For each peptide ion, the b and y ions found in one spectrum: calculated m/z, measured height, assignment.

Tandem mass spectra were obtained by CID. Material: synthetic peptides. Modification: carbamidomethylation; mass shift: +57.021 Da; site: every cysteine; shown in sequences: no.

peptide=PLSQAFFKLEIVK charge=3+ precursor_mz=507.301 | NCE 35
[
211.14 87 b2
246.18 25 y2
298.18 12 b3
359.27 37 y3
365.25 25 y6 2+
426.23 25 b4
438.78 50 y7 2+
488.31 50 y4
497.27 62 b5
547.83 37 y9 2+
581.32 62 b10 2+
601.39 125 y5
611.86 50 y10 2+
637.86 50 b11 2+
644.34 62 b6
655.38 999 y11 2+
687.40 25 b12 2+
711.92 737 y12 2+
729.49 62 y6
791.41 50 b7
876.56 50 y7
1023.62 25 y8
1094.66 12 y9
]

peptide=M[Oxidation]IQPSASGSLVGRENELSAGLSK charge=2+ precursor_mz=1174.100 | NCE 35
[
404.25 143 y4
475.29 143 y5
562.32 214 y6
675.40 214 y7
804.45 71 y8
918.49 214 y9
936.96 500 b18 2+
980.01 999 y20 2+
1000.99 71 b20 2+
1044.04 214 y21 2+
1047.53 71 y10
1057.53 143 b21 2+
1087.55 71 b11
1100.58 143 y22 2+
1144.57 357 b12
1203.63 71 y11
1260.65 285 y12
1359.72 143 y13
1429.71 71 b14
1672.80 143 b16
1703.89 143 y17
1785.88 143 b17
1943.95 71 b19
1959.01 214 y20
]

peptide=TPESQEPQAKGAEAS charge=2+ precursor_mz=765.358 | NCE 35
[
328.15 70 b3
415.18 40 b4
429.72 20 y9 2+
434.19 30 y5
494.24 10 y10 2+
543.24 200 b5
548.77 30 b10 2+
558.27 180 y11 2+
562.28 250 y6
577.28 40 b11 2+
601.79 20 y12 2+
612.80 100 b12 2+
633.32 150 y7
666.31 10 y13 2+
672.28 819 b6
677.32 509 b13 2+
712.84 519 b14 2+
714.83 260 y14 2+
769.34 10 b7
858.43 999 y9
897.39 180 b8
968.43 290 b9
987.47 200 y10
1096.53 230 b10
1115.53 50 y11
1153.55 20 b11
1202.56 170 y12
1224.59 170 b12
1331.61 40 y13
1353.63 40 b13
]

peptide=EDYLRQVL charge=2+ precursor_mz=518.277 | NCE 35
[
231.17 81 y2
245.08 111 b2
339.17 20 b5 2+
359.23 71 y3
396.24 111 y6 2+
403.20 101 b6 2+
408.14 61 b3
452.73 999 b7 2+
453.76 333 y7 2+
628.41 101 y5
677.33 40 b5
791.48 151 y6
805.38 101 b6
904.45 161 b7
]

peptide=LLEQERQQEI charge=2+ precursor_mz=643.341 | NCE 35
[
227.18 50 b2
261.14 20 y2
356.22 40 b3
389.20 30 y3
449.24 20 b7 2+
484.28 30 b4
513.27 110 b8 2+
517.26 20 y4
530.26 100 y8 2+
577.79 999 b9 2+
586.80 50 y9 2+
613.32 60 b5
673.36 90 y5
769.42 90 b6
802.41 70 y6
897.48 130 b7
930.46 90 y7
1025.54 190 b8
1059.51 120 y8
1154.58 10 b9
]

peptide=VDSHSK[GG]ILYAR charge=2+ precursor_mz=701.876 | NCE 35
[
246.16 40 y2
409.22 170 y3
439.19 40 b4
497.77 10 b8 2+
522.30 150 y4
526.23 40 b5
551.31 150 y8 2+
594.83 999 y9 2+
635.39 140 y5
652.34 130 y10 2+
768.36 40 b6
877.53 150 y6
881.45 60 b7
964.56 260 y7
994.53 80 b8
1101.62 10 y8
1157.59 40 b9
1228.63 30 b10
]

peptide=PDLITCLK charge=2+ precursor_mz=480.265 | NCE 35
[
147.11 20 y1
213.09 619 b2
260.20 30 y2
326.17 519 b3
420.23 120 y3
439.26 180 b4
521.28 999 y4
540.30 30 b5
634.36 769 y5
700.33 30 b6
747.44 989 y6
813.42 40 b7
862.47 450 y7
]

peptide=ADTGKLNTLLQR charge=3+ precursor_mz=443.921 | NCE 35
[
175.12 20 y1
187.07 150 b2
208.63 50 y3 2+
265.18 50 y4 2+
288.12 60 b3
303.18 160 y2
315.70 30 y5 2+
345.14 30 b4
350.68 20 b7 2+
372.72 30 y6 2+
401.21 130 b8 2+
416.26 999 y3
429.26 230 y7 2+
457.75 120 b9 2+
473.24 20 b5
493.31 40 y8 2+
514.29 120 b10 2+
521.82 180 y9 2+
529.35 110 y4
572.35 779 y10 2+
578.32 20 b11 2+
586.32 40 b6
630.39 120 y5
700.36 20 b7
801.41 60 b8
914.49 10 b9
]

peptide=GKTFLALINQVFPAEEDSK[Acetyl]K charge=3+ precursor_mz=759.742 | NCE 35
[
404.25 20 y3
434.24 20 b4
473.23 340 y8 2+
519.28 40 y4
543.82 30 b10 2+
547.32 519 b5
593.35 90 b11 2+
596.30 30 y10 2+
618.36 100 b6
648.32 70 y5
660.33 50 y11 2+
666.89 260 b12 2+
715.41 60 b13 2+
717.35 130 y12 2+
731.45 140 b7
750.93 60 b14 2+
773.89 20 y13 2+
777.36 80 y6
815.45 40 b15 2+
830.43 80 y14 2+
844.53 90 b8
848.40 80 y7
865.95 60 y15 2+
879.97 20 b16 2+
922.49 20 y16 2+
937.49 30 b17 2+
945.45 999 y8
958.57 30 b9
981.00 10 b18 2+
1046.55 10 y18 2+
1066.06 30 b19 2+
1086.63 30 b10
1092.52 430 y9
1185.70 140 b11
1191.59 50 y10
1332.77 160 b12
]

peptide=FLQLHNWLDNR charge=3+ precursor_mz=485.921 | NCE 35
[
175.12 10 y1
261.16 130 b2
289.16 160 y2
377.21 20 b6 2+
389.22 50 b3
404.19 170 y3
409.20 20 y6 2+
470.25 70 b7 2+
477.73 100 y7 2+
517.27 140 y4
526.79 50 b8 2+
534.27 260 y8 2+
584.30 100 b9 2+
598.30 999 y9 2+
639.36 20 b5
654.84 250 y10 2+
703.35 20 y5
817.40 30 y6
939.48 20 b7
]